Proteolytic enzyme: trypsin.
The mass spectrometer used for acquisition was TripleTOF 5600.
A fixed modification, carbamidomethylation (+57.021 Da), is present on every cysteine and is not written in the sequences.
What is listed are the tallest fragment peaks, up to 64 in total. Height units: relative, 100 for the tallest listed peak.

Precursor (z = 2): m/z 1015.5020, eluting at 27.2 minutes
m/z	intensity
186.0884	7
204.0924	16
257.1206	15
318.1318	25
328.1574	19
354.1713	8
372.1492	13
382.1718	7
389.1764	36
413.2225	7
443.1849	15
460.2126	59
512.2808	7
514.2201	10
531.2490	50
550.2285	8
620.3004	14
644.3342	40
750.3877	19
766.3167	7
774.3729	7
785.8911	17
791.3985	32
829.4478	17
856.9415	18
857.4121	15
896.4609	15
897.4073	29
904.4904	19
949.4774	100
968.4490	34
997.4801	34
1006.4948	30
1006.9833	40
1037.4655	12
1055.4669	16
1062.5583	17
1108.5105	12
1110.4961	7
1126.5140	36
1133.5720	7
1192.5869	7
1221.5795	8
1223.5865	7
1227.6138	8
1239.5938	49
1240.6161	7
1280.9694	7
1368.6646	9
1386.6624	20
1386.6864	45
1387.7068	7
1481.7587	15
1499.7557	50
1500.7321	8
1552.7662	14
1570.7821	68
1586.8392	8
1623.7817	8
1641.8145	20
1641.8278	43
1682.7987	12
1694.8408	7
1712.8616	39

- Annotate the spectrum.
  y4: 389.1764
y5 +A: 460.2126
y6 +A: 531.2490
y7 +L: 644.3342
y8 +F: 791.3985
y9 +L: 904.4904
y11 +SA: 1062.5583
y18: 1682.7987
b7: 620.3004
b9 +NY: 897.4073
b10 +A: 968.4490
b11 +S: 1055.4669
b12 +A: 1126.5140
b13 +L: 1239.5938
b14 +F: 1386.6624
b15 +L: 1499.7557
b16 +A: 1570.7821
b17 +A: 1641.8278
b18 +A: 1712.8616
y2-H2O: 186.0884
y4-NH3: 372.1492
y5-NH3: 443.1849
y6-NH3: 514.2201
y8-NH3: 774.3729
b11-H2O: 1037.4655
b12-H2O: 1108.5105
b13-H2O: 1221.5795
b14-H2O: 1368.6646
b16-H2O: 1552.7662
b18-H2O: 1694.8408
prec-H2O^2: 1006.4948
prec-NH3^2: 1006.9833
int. AAAN: 328.1574

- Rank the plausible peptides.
  ALYGGTGNYASALFLAAANAN
Conf.: 0.99